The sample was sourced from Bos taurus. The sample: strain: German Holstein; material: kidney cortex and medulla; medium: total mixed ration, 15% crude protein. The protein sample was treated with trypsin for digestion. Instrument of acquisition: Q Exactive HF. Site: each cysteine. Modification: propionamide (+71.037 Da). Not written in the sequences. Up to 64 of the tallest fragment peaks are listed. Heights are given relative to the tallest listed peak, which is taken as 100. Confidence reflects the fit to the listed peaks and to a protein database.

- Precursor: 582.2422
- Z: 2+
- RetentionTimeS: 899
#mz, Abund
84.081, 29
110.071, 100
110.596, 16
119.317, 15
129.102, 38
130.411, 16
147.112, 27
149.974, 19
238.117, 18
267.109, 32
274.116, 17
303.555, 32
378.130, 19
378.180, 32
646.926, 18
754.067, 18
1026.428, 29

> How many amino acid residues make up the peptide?
9 residues long.

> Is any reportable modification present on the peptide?
No, none to report.

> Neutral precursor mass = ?
1162.470 Da, where the mass equals 2 times (m/z − 1.00728).

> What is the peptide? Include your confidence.
HEEFQDGCK [very strong, 99%]

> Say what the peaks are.
| m/z | ion |
|---|---|
| 84.081 | imm. K-NH3 |
| 110.071 | imm. H |
| 129.102 | y1-H2O |
| 147.112 | y1 |
| 267.109 | b2 |
| 378.180 | y3 |
| 1026.428 | y8 |